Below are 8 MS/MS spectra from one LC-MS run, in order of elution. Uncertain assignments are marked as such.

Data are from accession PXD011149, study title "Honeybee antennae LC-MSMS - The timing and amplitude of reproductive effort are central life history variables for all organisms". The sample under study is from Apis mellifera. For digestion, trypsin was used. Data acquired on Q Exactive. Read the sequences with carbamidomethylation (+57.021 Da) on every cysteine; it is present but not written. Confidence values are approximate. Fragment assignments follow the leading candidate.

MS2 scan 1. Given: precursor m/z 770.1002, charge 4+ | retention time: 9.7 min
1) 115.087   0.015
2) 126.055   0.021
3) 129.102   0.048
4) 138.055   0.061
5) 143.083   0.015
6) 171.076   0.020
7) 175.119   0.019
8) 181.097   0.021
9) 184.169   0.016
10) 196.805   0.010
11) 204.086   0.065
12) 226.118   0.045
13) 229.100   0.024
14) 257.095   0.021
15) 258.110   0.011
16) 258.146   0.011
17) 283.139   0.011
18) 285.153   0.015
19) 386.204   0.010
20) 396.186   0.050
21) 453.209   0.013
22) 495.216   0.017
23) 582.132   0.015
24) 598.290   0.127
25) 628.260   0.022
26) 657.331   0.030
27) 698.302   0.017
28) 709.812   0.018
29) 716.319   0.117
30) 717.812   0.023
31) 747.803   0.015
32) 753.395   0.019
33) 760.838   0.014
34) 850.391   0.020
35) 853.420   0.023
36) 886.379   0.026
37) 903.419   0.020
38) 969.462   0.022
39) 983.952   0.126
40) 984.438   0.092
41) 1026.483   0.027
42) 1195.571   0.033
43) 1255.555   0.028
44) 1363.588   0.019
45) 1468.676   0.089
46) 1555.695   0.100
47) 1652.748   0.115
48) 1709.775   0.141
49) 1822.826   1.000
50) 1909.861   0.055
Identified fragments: [(1822.826, "y19"), (1709.775, "y18"), (598.290, "y12^2+"), (983.952, "y21^2+"), (716.319, "b8"), (1652.748, "y17"), (1555.695, "y16"), (1468.676, "y15"), (1909.861, "y20"), (396.186, "internal P[+15.9949]GPQ"), (226.118, "internal PQ"), (1195.571, "y12"), (1255.555, "b14"), (886.379, "b10"), (853.420, "y9"), (628.260, "b7-17"), (850.391, "b28^3+"), (903.419, "y19-17^2+"), (171.076, "internal P[+15.9949]G"), (175.119, "y1"), (698.302, "b8-18"), (143.083, "internal P[+15.9949]G-28"), (453.209, "internal P[+15.9949]GPQG"), (283.139, "internal GPQ"), (258.146, "internal KE"), (386.204, "internal KEGA")]
Proposed peptide: GDTGKEGAP[+15.9949]GPQGSP[+15.9949]GPSGTDGERGPP[+15.9949]GSP[+15.9949]GPR
P(correct): 0.30
Other possibilities: something else 0.70

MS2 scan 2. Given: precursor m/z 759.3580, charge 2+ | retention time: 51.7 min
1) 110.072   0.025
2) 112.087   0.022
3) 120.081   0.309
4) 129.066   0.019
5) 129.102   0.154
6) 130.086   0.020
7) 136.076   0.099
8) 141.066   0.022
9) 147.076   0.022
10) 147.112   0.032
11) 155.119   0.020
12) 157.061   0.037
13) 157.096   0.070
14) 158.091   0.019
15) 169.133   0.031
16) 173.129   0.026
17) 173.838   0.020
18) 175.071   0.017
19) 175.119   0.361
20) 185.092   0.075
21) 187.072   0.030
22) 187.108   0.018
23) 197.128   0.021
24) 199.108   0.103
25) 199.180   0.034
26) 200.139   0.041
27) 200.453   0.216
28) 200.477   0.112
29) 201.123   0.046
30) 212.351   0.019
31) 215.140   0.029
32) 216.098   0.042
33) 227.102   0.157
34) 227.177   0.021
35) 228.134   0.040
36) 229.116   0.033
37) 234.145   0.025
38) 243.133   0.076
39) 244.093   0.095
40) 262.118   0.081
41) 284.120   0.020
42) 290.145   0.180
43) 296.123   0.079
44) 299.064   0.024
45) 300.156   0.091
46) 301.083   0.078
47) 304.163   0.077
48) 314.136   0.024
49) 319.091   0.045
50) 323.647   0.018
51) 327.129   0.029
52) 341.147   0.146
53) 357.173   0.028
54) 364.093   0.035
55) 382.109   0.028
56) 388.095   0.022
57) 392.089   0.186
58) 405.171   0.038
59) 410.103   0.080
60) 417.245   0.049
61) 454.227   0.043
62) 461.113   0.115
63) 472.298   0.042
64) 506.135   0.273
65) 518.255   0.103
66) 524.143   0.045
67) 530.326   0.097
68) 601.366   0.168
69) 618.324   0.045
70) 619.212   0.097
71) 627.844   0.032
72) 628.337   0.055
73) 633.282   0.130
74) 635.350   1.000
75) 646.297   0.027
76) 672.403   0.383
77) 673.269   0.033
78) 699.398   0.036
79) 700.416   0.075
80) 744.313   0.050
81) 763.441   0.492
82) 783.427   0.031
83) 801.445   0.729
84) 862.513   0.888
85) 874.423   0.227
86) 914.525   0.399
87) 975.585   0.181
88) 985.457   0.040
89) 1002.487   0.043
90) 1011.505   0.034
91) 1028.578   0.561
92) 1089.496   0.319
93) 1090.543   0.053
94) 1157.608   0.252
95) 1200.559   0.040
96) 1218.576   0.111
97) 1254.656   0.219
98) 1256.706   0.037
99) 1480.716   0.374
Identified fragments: [(175.119, "y1"), (874.423, "y7"), (290.145, "y2"), (633.282, "y5"), (1218.576, "y10"), (518.255, "y4"), (300.156, "b3"), (744.313, "y6-17"), (1002.487, "y8"), (985.457, "y8-17"), (1200.559, "y10-18"), (405.171, "y3"), (187.072, "b2"), (112.087, "imm R-17"), (158.091, "y1-17")]
Proposed peptide: ADLESQLQDLN[+0.9840]DR
P(correct): 0.99
Other possibilities: -
Modifications: deamidation on N11
Elemental formula: C61H100N18O27
Order taken from the database: A1-D2, E4-S5, L7-Q8

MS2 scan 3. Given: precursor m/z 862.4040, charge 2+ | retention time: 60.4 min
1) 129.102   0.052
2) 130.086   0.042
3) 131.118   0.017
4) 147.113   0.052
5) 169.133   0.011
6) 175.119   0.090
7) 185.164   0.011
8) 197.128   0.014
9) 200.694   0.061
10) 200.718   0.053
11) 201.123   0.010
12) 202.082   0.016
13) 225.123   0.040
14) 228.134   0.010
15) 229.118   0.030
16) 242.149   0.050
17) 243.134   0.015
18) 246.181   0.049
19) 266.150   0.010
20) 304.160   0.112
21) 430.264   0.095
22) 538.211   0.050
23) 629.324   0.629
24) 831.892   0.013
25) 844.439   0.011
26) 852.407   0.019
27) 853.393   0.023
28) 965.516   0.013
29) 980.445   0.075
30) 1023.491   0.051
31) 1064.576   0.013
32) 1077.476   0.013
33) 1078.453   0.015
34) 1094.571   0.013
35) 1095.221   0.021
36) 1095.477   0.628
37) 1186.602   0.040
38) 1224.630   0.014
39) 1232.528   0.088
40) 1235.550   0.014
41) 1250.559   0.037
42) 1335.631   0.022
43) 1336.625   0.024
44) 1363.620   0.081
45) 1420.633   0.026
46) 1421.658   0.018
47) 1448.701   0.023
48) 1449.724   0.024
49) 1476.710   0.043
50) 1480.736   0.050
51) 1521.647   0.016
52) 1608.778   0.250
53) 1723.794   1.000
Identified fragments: [(1723.794, "precursor"), (629.324, "y5"), (1095.477, "b10"), (1608.778, "y14"), (304.160, "y2"), (175.119, "y1"), (980.445, "b9"), (538.211, "b5"), (1186.602, "y10"), (229.118, "b2"), (1420.633, "b13"), (853.393, "precursor-18^2+"), (197.128, "internal PV"), (1077.476, "b10-18"), (169.133, "internal PV-28"), (201.123, "a2")]
Proposed peptide: DLATDESIIDPVEER with a sodium ion in place of a proton (+21.982 Da); the site is not settled
P(correct): 0.90
Other possibilities: -

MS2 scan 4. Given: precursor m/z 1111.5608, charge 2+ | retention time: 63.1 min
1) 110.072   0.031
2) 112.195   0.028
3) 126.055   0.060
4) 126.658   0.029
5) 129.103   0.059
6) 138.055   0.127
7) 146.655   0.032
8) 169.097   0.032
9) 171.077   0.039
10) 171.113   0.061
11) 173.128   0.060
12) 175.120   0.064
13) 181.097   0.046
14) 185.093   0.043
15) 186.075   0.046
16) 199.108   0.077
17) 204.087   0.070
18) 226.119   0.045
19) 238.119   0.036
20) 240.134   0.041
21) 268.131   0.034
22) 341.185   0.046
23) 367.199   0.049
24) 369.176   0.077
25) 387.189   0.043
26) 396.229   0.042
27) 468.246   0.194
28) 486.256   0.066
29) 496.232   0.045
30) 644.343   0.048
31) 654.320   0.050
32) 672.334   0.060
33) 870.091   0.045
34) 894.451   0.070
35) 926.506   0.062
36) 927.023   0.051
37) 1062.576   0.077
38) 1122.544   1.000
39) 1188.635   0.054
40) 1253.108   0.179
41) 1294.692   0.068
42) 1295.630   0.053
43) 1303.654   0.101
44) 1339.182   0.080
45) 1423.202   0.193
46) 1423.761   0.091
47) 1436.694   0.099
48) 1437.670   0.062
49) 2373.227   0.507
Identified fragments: [(1122.544, "y11"), (468.246, "b5-18"), (1436.694, "y14"), (199.108, "b2"), (369.176, "b4-18"), (894.451, "y9"), (486.256, "b5"), (171.113, "a2"), (672.334, "b6"), (129.103, "y1-18"), (654.320, "b6-18"), (644.343, "a6"), (181.097, "b2-18"), (387.189, "b4")]
Proposed peptide: TPTSVWINTVPMSTSSNTLGK picked at isotope +1
P(correct): 0.85
Other possibilities: something else 0.15
Modifications: none
Elemental formula: C96H157N25O33S
Order taken from the database: T1-P2, T3-S4, N8-V10, P11-M12, S13-K21

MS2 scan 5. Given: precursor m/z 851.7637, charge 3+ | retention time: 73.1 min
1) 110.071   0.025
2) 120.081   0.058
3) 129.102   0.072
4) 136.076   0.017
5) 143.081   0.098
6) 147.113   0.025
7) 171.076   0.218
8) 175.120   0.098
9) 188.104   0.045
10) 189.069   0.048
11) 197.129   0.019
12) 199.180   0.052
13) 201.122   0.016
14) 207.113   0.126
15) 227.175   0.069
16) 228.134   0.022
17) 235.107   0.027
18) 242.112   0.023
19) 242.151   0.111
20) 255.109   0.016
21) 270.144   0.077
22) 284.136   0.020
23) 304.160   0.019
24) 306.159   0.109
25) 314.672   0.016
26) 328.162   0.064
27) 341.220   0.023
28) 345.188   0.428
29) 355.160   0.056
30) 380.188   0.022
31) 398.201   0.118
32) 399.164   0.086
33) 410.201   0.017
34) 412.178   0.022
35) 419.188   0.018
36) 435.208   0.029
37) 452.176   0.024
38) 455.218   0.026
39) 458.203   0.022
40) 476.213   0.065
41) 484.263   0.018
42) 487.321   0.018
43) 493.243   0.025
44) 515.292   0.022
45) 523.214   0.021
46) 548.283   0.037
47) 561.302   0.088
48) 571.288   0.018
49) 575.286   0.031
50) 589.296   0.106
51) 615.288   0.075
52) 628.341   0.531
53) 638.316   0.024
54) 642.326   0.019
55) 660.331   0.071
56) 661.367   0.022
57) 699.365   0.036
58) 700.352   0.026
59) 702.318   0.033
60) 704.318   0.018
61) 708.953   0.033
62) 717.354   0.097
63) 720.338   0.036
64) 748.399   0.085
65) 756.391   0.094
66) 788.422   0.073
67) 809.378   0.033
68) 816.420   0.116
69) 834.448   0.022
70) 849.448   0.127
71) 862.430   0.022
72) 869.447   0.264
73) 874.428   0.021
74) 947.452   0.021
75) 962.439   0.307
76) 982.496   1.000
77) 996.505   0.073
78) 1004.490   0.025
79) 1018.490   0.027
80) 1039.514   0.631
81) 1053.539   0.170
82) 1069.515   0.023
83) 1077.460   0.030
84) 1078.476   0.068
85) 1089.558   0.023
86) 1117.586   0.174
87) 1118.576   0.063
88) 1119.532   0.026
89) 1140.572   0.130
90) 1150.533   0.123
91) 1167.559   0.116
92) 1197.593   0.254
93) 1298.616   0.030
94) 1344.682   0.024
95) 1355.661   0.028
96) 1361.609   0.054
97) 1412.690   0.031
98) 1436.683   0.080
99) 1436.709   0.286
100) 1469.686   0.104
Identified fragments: [(982.496, "y10"), (1039.514, "y11"), (628.341, "y6"), (345.188, "y3"), (1436.709, "y15"), (869.447, "y9"), (171.076, "internal P[+15.9949]G"), (1117.586, "b12"), (1150.533, "y12-17"), (398.201, "internal P[+15.9949]GVQ"), (1167.559, "y12"), (242.151, "internal GIA"), (306.159, "y6-17^2+"), (589.296, "internal P[+15.9949]GFTGI"), (175.120, "y1"), (143.081, "internal P[+15.9949]G-28"), (756.391, "y8"), (270.144, "internal GVP[+15.9949]"), (476.213, "internal P[+15.9949]GFTG"), (328.162, "y3-17"), (120.081, "imm F"), (355.160, "internal P[+15.9949]P[+15.9949]GA"), (189.069, "b2"), (720.338, "b7"), (699.365, "y7"), (702.318, "b7-18"), (1018.490, "b11"), (242.112, "internal P[+15.9949]GA"), (341.220, "internal IAGV"), (412.178, "internal QGP[+15.9949]P[+15.9949]"), (515.292, "y5"), (228.134, "internal VQ"), (419.188, "internal P[+15.9949]GFT"), (314.672, "y6^2+")]
Proposed peptide: MGIP[+15.9949]GFTGIAGVP[+15.9949]GVQGP[+15.9949]P[+15.9949]GAP[+15.9949]GIP[+15.9949]GR
P(correct): 0.75
Other possibilities: something else 0.25

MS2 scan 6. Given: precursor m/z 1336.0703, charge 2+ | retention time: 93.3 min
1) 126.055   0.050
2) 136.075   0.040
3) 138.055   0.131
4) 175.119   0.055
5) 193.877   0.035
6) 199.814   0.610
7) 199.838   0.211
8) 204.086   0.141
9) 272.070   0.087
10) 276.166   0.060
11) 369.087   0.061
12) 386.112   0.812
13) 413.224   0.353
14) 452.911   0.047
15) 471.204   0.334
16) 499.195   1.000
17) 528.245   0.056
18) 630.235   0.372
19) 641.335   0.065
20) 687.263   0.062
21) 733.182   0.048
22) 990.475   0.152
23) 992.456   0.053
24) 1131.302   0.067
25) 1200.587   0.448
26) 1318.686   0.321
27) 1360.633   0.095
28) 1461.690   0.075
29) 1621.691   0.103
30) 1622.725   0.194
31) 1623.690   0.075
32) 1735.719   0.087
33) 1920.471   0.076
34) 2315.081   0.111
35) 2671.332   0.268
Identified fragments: [(499.195, "b4"), (386.112, "b3"), (1200.587, "y10"), (630.235, "b5"), (413.224, "y3"), (471.204, "a4"), (990.475, "y8"), (1621.691, "y13"), (1360.633, "y11"), (272.070, "b2"), (1461.690, "y12"), (641.335, "y5"), (687.263, "b6"), (369.087, "b3-17"), (276.166, "y2"), (528.245, "y4"), (175.119, "y1"), (136.075, "imm Y")]
Proposed peptide: CQ[-17.0265]NLMGSYICTCPLGYELDHTR
P(correct): 0.65
Other possibilities: CQN[-17.0265]LMGSYICTCPLGYELDHTR 0.10; something else 0.25

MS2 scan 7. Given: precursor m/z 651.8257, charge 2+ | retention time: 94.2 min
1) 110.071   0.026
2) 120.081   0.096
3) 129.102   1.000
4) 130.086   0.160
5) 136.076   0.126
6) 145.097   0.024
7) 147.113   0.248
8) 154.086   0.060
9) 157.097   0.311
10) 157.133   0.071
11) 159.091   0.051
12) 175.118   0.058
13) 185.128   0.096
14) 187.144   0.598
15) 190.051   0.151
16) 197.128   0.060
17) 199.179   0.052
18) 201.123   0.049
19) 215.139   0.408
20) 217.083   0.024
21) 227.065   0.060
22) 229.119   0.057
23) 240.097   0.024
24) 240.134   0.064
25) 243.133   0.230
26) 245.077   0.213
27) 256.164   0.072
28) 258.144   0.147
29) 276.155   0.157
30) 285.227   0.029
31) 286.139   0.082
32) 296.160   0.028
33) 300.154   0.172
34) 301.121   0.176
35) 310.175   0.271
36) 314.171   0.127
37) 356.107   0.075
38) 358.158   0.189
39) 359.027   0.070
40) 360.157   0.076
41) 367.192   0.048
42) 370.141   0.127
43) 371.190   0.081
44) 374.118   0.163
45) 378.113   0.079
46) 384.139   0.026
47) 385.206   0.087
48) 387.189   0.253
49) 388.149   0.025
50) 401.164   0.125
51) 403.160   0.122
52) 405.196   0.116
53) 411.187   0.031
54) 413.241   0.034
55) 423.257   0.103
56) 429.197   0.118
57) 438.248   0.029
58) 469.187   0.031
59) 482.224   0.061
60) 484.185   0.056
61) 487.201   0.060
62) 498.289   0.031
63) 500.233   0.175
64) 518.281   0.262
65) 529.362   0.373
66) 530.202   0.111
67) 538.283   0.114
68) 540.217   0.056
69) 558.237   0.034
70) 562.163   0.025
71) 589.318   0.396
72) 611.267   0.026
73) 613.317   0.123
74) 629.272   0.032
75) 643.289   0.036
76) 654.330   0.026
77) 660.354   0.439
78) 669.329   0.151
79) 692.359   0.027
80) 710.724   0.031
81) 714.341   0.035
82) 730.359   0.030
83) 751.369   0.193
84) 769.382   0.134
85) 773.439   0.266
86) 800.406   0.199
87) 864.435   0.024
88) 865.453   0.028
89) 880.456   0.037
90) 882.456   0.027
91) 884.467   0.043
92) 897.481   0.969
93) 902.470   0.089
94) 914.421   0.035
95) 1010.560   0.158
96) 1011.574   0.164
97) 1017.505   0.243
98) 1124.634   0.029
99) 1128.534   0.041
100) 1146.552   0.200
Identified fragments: [(129.102, "a1"), (660.354, "y6"), (589.318, "y5"), (157.097, "b1"), (773.439, "y7"), (518.281, "y4"), (387.189, "y3-18"), (147.113, "y1"), (1017.505, "y9"), (1146.552, "y10"), (358.158, "internal DEL"), (374.118, "internal EDE"), (130.086, "y1-17"), (276.155, "y2"), (258.144, "a2"), (314.171, "internal ELA"), (401.164, "b3"), (429.197, "internal DELA"), (405.196, "y3"), (530.202, "b4"), (902.470, "y8"), (385.206, "internal ELAA"), (286.139, "b2"), (356.107, "internal EDE-18"), (256.164, "internal LAA"), (487.201, "internal EDEL"), (884.467, "y8-18"), (1128.534, "y10-18"), (643.289, "b5"), (296.160, "internal ELA-18")]
Proposed peptide: [+43.0058]-IEDELAALEEK
P(correct): 0.90
Other possibilities: -
Modifications: carbamylation on the N-terminus
Elemental formula: C55H91N13O23
Order taken from the database: none

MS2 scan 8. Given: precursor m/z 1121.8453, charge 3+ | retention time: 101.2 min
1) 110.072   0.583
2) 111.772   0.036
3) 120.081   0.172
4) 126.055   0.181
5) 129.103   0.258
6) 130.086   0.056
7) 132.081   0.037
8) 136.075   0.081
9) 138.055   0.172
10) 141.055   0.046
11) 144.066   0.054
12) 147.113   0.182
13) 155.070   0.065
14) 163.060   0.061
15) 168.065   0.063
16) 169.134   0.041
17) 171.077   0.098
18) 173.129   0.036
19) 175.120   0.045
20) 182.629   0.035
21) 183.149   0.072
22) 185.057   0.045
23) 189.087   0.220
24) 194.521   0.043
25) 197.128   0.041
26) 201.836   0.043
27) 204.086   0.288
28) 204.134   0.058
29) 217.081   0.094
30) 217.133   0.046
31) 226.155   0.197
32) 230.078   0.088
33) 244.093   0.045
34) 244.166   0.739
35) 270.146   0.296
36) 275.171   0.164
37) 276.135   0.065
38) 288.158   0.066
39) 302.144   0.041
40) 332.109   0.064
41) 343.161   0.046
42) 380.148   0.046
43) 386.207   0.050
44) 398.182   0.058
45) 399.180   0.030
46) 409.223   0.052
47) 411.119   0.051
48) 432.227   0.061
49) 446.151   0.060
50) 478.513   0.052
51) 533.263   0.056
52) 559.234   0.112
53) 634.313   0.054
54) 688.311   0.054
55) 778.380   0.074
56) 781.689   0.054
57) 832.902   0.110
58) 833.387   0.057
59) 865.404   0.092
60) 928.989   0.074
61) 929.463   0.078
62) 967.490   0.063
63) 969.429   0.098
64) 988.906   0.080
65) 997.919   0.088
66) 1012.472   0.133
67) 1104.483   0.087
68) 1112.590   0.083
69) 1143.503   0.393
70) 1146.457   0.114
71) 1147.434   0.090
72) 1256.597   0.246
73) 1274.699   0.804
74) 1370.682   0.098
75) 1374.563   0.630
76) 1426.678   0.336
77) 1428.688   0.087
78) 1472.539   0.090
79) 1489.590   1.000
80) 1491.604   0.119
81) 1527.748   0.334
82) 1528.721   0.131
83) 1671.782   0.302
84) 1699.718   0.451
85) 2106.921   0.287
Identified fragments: [(1489.590, "b13"), (244.166, "y2"), (1374.563, "b12"), (110.072, "imm H"), (1699.718, "b15"), (1143.503, "y11"), (1527.748, "y15"), (270.146, "b3-18"), (129.103, "y1-18"), (1256.597, "y12"), (189.087, "b2"), (226.155, "y2-18"), (147.113, "y1"), (120.081, "imm F"), (1012.472, "y10"), (1146.457, "b10"), (832.902, "y16^2+"), (969.429, "b17^2+"), (171.077, "b2-18"), (865.404, "y9"), (1472.539, "b13-17"), (997.919, "b18^2+"), (988.906, "b18-18^2+"), (929.463, "y18-17^2+"), (928.989, "y18-18^2+"), (778.380, "y8"), (288.158, "b3"), (276.135, "internal FQ"), (432.227, "y4"), (130.086, "y1-17"), (634.313, "y6")]
Proposed peptide: STVANFQCTDIDDPLHTGLIMFSSGTTGMPK plus a sodium ion in place of a proton (+21.982 Da), site not determined
P(correct): 0.90
Other possibilities: -